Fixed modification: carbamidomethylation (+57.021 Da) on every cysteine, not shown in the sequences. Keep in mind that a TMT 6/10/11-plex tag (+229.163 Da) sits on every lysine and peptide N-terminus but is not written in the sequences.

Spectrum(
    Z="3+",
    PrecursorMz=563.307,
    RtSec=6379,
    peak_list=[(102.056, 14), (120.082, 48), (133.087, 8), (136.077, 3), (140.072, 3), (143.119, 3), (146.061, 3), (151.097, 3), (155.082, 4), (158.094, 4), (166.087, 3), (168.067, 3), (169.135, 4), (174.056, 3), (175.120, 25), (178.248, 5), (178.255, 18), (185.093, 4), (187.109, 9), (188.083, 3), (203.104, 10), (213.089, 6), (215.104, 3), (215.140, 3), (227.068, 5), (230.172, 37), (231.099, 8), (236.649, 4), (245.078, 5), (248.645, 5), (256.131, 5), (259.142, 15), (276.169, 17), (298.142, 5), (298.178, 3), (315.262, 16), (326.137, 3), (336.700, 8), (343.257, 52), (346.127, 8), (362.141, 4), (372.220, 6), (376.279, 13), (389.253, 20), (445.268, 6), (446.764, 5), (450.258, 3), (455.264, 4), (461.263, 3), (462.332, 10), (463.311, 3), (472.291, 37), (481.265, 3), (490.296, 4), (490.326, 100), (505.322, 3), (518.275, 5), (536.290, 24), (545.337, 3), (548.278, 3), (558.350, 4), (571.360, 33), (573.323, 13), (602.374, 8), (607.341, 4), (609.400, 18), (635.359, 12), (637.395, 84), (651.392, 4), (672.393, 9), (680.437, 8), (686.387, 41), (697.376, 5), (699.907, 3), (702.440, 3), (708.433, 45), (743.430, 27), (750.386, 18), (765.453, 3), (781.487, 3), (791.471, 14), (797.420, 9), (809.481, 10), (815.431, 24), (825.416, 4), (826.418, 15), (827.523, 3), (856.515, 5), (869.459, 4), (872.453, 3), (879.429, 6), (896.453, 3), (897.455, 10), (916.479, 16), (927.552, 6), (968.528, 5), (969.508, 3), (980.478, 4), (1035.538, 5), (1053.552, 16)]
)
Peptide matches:
1. LFFATEDVM[Oxidation]ITR [confident, 99%]
Monoisotopic mass: 1686.8854 Da
From protein: Uncharacterized protein (Dhaf_0460, B8G204)
Taxon: Desulfitobacterium hafniense
Identified fragments: imm. E 102.056, imm. F 120.082, y1-NH3 158.094, y1 175.120, DV-CO internal 187.109, TE-CO internal 203.104, TE-H2O internal 213.089, DV internal 215.104, IT internal 215.140, ED-H2O internal 227.068, tag ion 230.172, TE internal 231.099, ED internal 245.078, y2-NH3 259.142, y2 276.169, a1 315.262, b1 343.257, TED internal 346.127, DVM[Oxidation] internal 362.141, y3 389.253, a2 462.332, y4-CH4SO 472.291, b2 490.326, y4-H2O 518.275, y4 536.290, y5-CH4SO 571.360, a3 609.400, y5 635.359, b3 637.395, a4 680.437, y6-CH4SO 686.387, b4 708.433, y6 750.386, a5 781.487, b5-H2O 791.471, b5 809.481, y7-CH4SO 815.431, y7 879.429, y8-CH4SO 916.479, y8 980.478, b7-H2O 1035.538, b7 1053.552

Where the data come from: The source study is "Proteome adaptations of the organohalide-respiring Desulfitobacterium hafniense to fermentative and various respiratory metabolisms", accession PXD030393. The sample under study is from Desulfitobacterium hafniense DCB-2. Experimental condition: strain: DCB-2; material: cells; extract: OFF-Gel peptide fraction; fraction: 02. Proteins were proteolysed with trypsin. MS2 spectra: HCD, acquired on Orbitrap Fusion Lumos.